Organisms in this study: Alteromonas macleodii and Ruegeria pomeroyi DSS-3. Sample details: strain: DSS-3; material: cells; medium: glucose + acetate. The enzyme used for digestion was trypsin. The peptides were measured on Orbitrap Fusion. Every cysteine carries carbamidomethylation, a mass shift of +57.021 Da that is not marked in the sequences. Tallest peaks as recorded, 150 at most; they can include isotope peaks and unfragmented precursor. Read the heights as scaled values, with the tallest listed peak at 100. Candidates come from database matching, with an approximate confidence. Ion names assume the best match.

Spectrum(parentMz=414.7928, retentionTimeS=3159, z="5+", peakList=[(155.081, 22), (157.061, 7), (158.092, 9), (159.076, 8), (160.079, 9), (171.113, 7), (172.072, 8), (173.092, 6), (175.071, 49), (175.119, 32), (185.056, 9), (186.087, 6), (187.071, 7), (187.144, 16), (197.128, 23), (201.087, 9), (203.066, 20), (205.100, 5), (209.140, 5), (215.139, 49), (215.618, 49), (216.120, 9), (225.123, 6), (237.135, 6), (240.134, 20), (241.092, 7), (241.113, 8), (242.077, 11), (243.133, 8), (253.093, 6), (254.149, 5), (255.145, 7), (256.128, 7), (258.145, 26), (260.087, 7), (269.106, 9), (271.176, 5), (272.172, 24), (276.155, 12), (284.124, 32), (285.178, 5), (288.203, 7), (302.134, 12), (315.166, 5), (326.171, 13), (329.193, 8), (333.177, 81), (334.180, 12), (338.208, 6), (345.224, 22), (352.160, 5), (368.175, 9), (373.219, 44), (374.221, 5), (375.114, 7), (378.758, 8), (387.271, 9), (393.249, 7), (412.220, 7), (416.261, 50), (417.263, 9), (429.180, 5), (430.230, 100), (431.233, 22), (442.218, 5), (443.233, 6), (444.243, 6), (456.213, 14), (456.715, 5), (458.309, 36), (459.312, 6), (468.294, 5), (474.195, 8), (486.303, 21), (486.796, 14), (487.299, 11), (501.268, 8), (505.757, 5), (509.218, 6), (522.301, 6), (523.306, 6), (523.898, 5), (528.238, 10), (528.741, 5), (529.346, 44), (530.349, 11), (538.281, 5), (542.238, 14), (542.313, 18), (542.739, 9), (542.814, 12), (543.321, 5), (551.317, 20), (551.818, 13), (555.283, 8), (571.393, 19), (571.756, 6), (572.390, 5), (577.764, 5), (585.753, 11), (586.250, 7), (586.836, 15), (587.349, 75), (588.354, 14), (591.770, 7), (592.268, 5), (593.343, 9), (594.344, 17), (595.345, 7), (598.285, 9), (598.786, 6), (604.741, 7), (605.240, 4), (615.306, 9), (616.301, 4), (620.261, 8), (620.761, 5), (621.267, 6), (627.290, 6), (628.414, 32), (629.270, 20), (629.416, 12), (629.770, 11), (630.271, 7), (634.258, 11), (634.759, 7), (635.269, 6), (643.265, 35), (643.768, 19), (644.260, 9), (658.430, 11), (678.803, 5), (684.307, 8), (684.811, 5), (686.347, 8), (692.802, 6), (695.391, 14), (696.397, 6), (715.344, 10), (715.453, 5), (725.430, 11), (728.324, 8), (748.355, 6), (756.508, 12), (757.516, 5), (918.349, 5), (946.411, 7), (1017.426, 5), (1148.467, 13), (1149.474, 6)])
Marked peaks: a(2) = 175.07, b(2)-H2O = 185.06, b(2) = 203.07, y(4)++ = 215.62, y(4)++ isotope = 216.12, b(3)-H2O = 242.08, y(2)-H2O = 258.15, b(3) = 260.09, y(2) = 276.16, int(PGE) = 284.12, y(3)-H2O = 315.17, y(3) = 333.18, y(3) isotope = 334.18, int(DHV) = 352.16, int(HVM) = 368.18, b(4) = 375.11, y(4)-H2O = 412.22, b(11)+++ = 429.18, y(4) = 430.23, y(4) isotope = 431.23, y(5) = 501.27, b(9)++ = 509.22, b(14)+++ = 523.90, y(6)-NH3 = 598.29, y(6) = 615.31, b(11)-H2O++ = 634.26, b(11)-H2O++ isotope = 634.76, b(11)++ = 643.27, b(11)++ isotope = 643.77, y(7) = 686.35, b(12)++ = 692.80, b(13)++ = 728.32, b(9) = 1017.43, b(10) = 1148.47, b(10) isotope = 1149.47
Putative IDs:
- DSGDYKDHVMHVANAPGEK - high
PTMs: none; Calculated monoisotopic mass: 2068.9273 Da; From protein: Branched-chain amino acid ABC transporter, periplasmic substrate-binding protein (SPO1939, Q5LS31); Residues: 324-342; Order taken from the database: D1-S2, Y5-V9, E18-K19